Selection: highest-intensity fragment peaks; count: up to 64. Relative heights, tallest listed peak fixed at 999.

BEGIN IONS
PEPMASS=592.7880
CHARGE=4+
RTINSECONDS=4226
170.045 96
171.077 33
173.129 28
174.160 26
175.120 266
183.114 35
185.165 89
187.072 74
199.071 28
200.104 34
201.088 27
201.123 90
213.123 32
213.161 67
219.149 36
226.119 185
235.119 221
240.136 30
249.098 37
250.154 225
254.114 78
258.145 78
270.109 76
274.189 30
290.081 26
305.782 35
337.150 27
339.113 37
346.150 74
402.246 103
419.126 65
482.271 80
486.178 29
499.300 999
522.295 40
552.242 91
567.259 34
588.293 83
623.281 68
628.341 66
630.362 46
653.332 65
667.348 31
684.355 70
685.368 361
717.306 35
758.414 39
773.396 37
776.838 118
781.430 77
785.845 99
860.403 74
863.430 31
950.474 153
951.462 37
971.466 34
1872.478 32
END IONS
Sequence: HPEADKLFC(cam)EEVDIGEPQVR (confidence 0.90)
Modified residues: carbamidomethylation on C9; Formula: C102H158N28O35S; Precursor error: +2.7 ppm; Explained intensity: 63%; Cleavages seen: 8 of 19; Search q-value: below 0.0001; Measured neutral mass: 2367.123 Da; Order not shown by the fragments: H1-P2, E3-D13
Fragment matches: 175.120 -> y1, 187.072 -> AD internal, 201.088 -> EA internal, 226.119 -> PQ internal, 235.119 -> b2, 250.154 -> y4 2+, 274.189 -> y2, 290.081 -> C(cam)E internal, 346.150 -> b3-H2O, 402.246 -> y3, 419.126 -> C(cam)EE internal, 482.271 -> y4-NH3, 499.300 -> y4, 588.293 -> prec-H2O 4+, 628.341 -> y5, 667.348 -> y6-H2O, 685.368 -> y6, 773.396 -> b7-H2O, 776.838 -> b13-H2O 2+, 781.430 -> y7-NH3, 785.845 -> b13 2+

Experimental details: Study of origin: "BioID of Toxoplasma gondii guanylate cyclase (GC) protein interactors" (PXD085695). Taxon: Toxoplasma gondii RH. Sample conditions: strain: RH; material: tachyzoites (purified from human foreskin fibroblasts); treatment: biotin 160 µM; time: 18 h; medium: D10 medium on human foreskin fibroblasts; extract: streptavidin pull-down of biotinylated proteins, on-bead trypsin digest. Peptides were generated by digestion with trypsin. Which instrument? Q Exactive.